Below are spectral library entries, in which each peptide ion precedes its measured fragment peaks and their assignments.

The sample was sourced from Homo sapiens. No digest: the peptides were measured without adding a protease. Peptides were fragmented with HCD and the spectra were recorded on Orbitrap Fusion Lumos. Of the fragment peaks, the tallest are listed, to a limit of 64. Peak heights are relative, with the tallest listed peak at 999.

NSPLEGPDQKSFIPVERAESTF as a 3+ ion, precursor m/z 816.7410
• 115.05 — 23
• 120.08 — 72 F immonium
• 129.07 — 21
• 129.10 — 52
• 155.08 — 20 int. GP
• 157.06 — 42
• 166.09 — 53 y1
• 171.08 — 29
• 174.09 — 95 a2
• 183.15 — 71 int. PL-CO
• 202.08 — 63 b2
• 211.14 — 56 int. PL
• 267.13 — 21 y2
• 281.12 — 20 b3-H2O
• 299.13 — 34 b3
• 340.19 — 73 int. PLE
• 398.17 — 23 int. GPDQ
• 476.29 — 18 int. KSFI
• 518.26 — 103 y9++
• 526.26 — 22
• 536.28 — 25
• 541.27 — 21 b5
• 550.27 — 26
• 592.82 — 48
• 609.29 — 39 int. PLEGPD
• 633.30 — 19
• 682.35 — 29 int. PVERAE
• 710.35 — 39 y6
• 737.35 — 22
• 750.38 — 18
• 760.36 — 18
• 769.39 — 24
• 839.39 — 66 y7
• 852.42 — 24
• 865.45 — 29
• 870.43 — 44
• 873.45 — 59
• 888.44 — 23
• 925.97 — 23 y16++
• 926.47 — 30 y16++ iso1
• 938.46 — 50 y8
• 954.48 — 88 y17++
• 991.50 — 21
• 1002.48 — 27
• 1003.49 — 28
• 1010.00 — 17 y18-H2O++
• 1010.50 — 35 y18-H2O++ iso1
• 1017.50 — 24 y9-H2O
• 1019.00 — 57 y18++
• 1035.51 — 999 y9
• 1075.55 — 28 y19++
• 1076.04 — 47 y19++ iso1
• 1081.54 — 19
• 1099.54 — 49
• 1115.57 — 32 y20-NH3++
• 1124.07 — 142 y20++
• 1148.60 — 87 y10
• 1212.63 — 67
• 1283.59 — 21 b12-NH3
• 1295.67 — 44 y11
• 1300.62 — 31 b12
• 1382.70 — 97 y12
• 1413.70 — 35 b13
• 1510.79 — 24 y13
Probability: 99%

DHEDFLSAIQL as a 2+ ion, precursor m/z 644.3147
• 110.07 — 437 H immonium
• 120.08 — 509 F immonium
• 120.08 — 76
• 123.12 — 83
• 126.09 — 74
• 126.09 — 953
• 127.09 — 80
• 129.10 — 437
• 132.10 — 239 y1
• 133.09 — 104
• 136.08 — 719
• 138.22 — 73
• 139.01 — 86
• 141.65 — 79
• 143.12 — 75
• 165.05 — 93
• 171.08 — 92
• 178.21 — 387
• 183.15 — 93
• 184.07 — 117
• 193.03 — 97
• 197.13 — 168
• 201.12 — 135
• 215.14 — 106
• 242.15 — 999 y2-H2O
• 243.13 — 580 y2-NH3
• 249.14 — 94
• 253.09 — 230 b2
• 260.16 — 417 y2
• 305.25 — 93
• 331.68 — 98
• 335.20 — 105
• 336.26 — 209
• 340.77 — 103
• 360.44 — 96
• 368.17 — 132
• 378.16 — 198
• 396.17 — 266
• 414.18 — 148
• 449.19 — 118 b8-H2O++
• 450.09 — 330
• 495.34 — 118
• 497.16 — 139 b4
• 517.50 — 118
• 611.70 — 117
• 623.27 — 132
• 683.22 — 133
• 693.34 — 134
• 709.22 — 137
• 757.32 — 427 b6
• 776.25 — 118
• 826.34 — 526 b7-H2O
• 844.35 — 282 b7
• 869.38 — 194
• 885.46 — 115
• 887.38 — 127 a8
• 897.37 — 900 b8-H2O
• 904.65 — 114
• 915.39 — 651 b8
• 917.39 — 128
• 987.34 — 195
• 987.46 — 146
• 1028.47 — 268 b9
• 1105.48 — 116
Probability: 99%

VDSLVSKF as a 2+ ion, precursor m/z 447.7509
• 120.08 — 197 F immonium
• 123.12 — 37
• 129.10 — 751
• 136.08 — 59
• 142.09 — 27
• 143.12 — 78
• 149.05 — 31
• 155.12 — 51
• 166.09 — 177 y1
• 167.06 — 22
• 169.10 — 405
• 171.11 — 30
• 173.13 — 242 int. SL-CO
• 185.16 — 36 int. LV-CO
• 187.11 — 676 a2
• 198.12 — 106 int. SK-H2O
• 201.12 — 226 int. SL
• 202.11 — 46
• 203.07 — 60 int. DS
• 213.16 — 27 int. LV
• 215.10 — 719 b2
• 216.13 — 999 int. SK
• 226.12 — 22
• 234.14 — 27
• 255.17 — 35
• 256.13 — 31
• 270.14 — 55
• 277.16 — 47 y2-NH3
• 282.18 — 24 int. SLV-H2O
• 283.14 — 47
• 284.12 — 237 b3-H2O
• 288.15 — 29
• 294.18 — 475 y2
• 297.19 — 46 int. VSK-H2O
• 298.14 — 300 int. DSL-H2O
• 300.19 — 182 int. SLV
• 302.13 — 282 b3
• 315.20 — 181 int. VSK
• 316.15 — 290 int. DSL
• 343.02 — 76
• 351.20 — 46
• 359.03 — 62
• 361.03 — 267
• 363.20 — 40 y3-H2O
• 369.21 — 241
• 381.21 — 767 y3
• 385.17 — 24
• 387.22 — 188 a4
• 397.21 — 133 b4-H2O
• 411.30 — 53
• 415.22 — 188 b4
• 429.31 — 110
• 462.27 — 56 y4-H2O
• 480.28 — 614 y4
• 484.24 — 56
• 502.25 — 81
• 515.32 — 37
• 533.33 — 27
• 593.37 — 148 y5
• 648.36 — 25
• 662.39 — 65 y6-H2O
• 680.40 — 621 y6
• 777.42 — 209 y7-H2O
• 795.43 — 671 y7
Probability: 99%

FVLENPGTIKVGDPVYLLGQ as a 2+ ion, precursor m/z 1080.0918
• 116.45 — 138
• 119.16 — 116
• 120.08 — 587 F immonium
• 122.18 — 107
• 129.10 — 494
• 130.05 — 328 y1-NH3
• 136.08 — 395 Y immonium
• 147.08 — 543 y1
• 169.13 — 172
• 170.16 — 139
• 178.22 — 312
• 180.89 — 151
• 187.07 — 247 y2-NH3
• 194.22 — 162
• 197.13 — 278
• 204.10 — 699 y2
• 205.83 — 144
• 212.10 — 189
• 215.14 — 178
• 219.15 — 922 a2
• 243.13 — 448
• 247.14 — 999 b2
• 277.15 — 313
• 299.27 — 173
• 308.18 — 176
• 312.15 — 193 int. DPV
• 317.18 — 444 y3
• 351.46 — 170
• 357.18 — 540 int. LEN
• 360.19 — 438 int. PVY
• 360.23 — 389 b3
• 430.27 — 297 y4
• 458.29 — 184
• 473.27 — 339 int. PVYL
• 489.27 — 239 b4
• 497.31 — 298 int. PGTIK
• 501.63 — 168
• 540.89 — 160
• 545.91 — 158
• 617.28 — 191
• 645.33 — 262
• 719.71 — 183
• 725.38 — 219
• 759.40 — 324
• 768.43 — 589
• 872.49 — 230
• 894.22 — 215
• 964.55 — 430
• 985.58 — 249
• 1127.61 — 496
• 1198.69 — 211 b11
• 1212.67 — 216
• 1230.58 — 237
• 1240.69 — 688
• 1241.68 — 289
• 1353.75 — 292
• 1370.73 — 381 b13
• 1371.73 — 481 b13 iso1
• 1556.86 — 469 y15
• 1557.87 — 511 y15 iso1
• 1807.29 — 212
Probability: 99%

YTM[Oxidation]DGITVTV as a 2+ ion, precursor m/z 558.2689
• 118.09 — 175 y1
• 120.08 — 201
• 129.10 — 126
• 132.10 — 51
• 136.08 — 270 Y immonium
• 166.09 — 102
• 173.13 — 241
• 182.08 — 58
• 183.11 — 49
• 185.16 — 54
• 187.14 — 39
• 201.12 — 300 y2-H2O
• 213.16 — 44
• 216.12 — 38
• 219.13 — 999 y2
• 233.16 — 40
• 235.14 — 59
• 237.12 — 92 a2
• 263.07 — 52 int. M[Oxidation]D
• 284.16 — 48 int. TVT-H2O
• 302.17 — 83 int. TVT
• 320.09 — 47 int. M[Oxidation]DG
• 335.15 — 40
• 364.12 — 48 int. TM[Oxidation]D
• 375.22 — 56
• 390.67 — 97
• 401.24 — 67 y4-H2O
• 405.18 — 70
• 412.15 — 51 b3
• 421.14 — 46 int. TM[Oxidation]DG
• 433.17 — 47 int. M[Oxidation]DGI
• 440.20 — 38
• 462.17 — 40
• 501.28 — 45
• 506.23 — 69
• 516.21 — 91
• 527.18 — 71 b4
• 527.29 — 60
• 534.22 — 67
• 536.29 — 172
• 540.91 — 49
• 566.19 — 40 b5-H2O
• 584.20 — 53 b5
• 615.28 — 58
• 620.30 — 113
• 640.31 — 55
• 667.24 — 70
• 669.29 — 105 a6
• 679.27 — 99 b6-H2O
• 697.29 — 114 b6
• 716.33 — 67
• 719.37 — 59
• 734.34 — 73 b7-CH4SO
• 752.33 — 54
• 762.31 — 59
• 766.31 — 65
• 780.32 — 326 b7-H2O
• 798.33 — 160 b7
• 815.39 — 43
• 832.46 — 45
• 833.40 — 45 y8-H2O
• 869.41 — 40 a8
• 879.39 — 47 b8-H2O
• 897.40 — 86 b8
Probability: 99%

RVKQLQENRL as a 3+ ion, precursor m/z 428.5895
• 110.07 — 114
• 129.10 — 220
• 136.06 — 48
• 136.08 — 49
• 149.04 — 83
• 150.57 — 44
• 157.11 — 40
• 167.06 — 58
• 175.12 — 62
• 195.11 — 65
• 197.13 — 65
• 201.15 — 35
• 225.04 — 43
• 228.18 — 65 a2
• 239.15 — 97 b2-NH3
• 242.67 — 47
• 247.66 — 141 b4-H2O++
• 248.15 — 91 b4-NH3++
• 256.18 — 173 b2
• 256.67 — 143 b4++
• 257.69 — 75
• 273.20 — 100
• 289.16 — 42
• 290.70 — 158
• 299.21 — 314
• 304.70 — 34 b5-NH3++
• 313.21 — 61 b5++
• 321.17 — 33 y5-H2O++
• 321.72 — 55
• 341.02 — 214
• 343.00 — 36
• 359.03 — 999
• 379.55 — 39
• 384.27 — 301 b3
• 384.89 — 43
• 385.22 — 267 y3-NH3
• 390.89 — 288
• 400.19 — 35 int. ENR
• 401.30 — 35
• 402.25 — 229 y3
• 417.24 — 104
• 418.21 — 75
• 422.91 — 260 parent-NH3+++
• 424.48 — 33
• 470.08 — 46
• 470.28 — 71
• 484.34 — 45 a4
• 494.32 — 47 b4-H2O
• 495.30 — 122 b4-NH3
• 512.33 — 222 b4
• 513.28 — 67 y4-H2O
• 517.27 — 34
• 531.29 — 446 y4
• 546.26 — 91
• 597.42 — 57 a5
• 623.36 — 95
• 625.41 — 49 b5
• 641.34 — 49 y5-H2O
• 642.32 — 251 y5-NH3
• 659.35 — 529 y5
• 669.33 — 34
• 737.40 — 44
• 772.43 — 240 y6
• 883.46 — 32 y7-NH3
Probability: 99%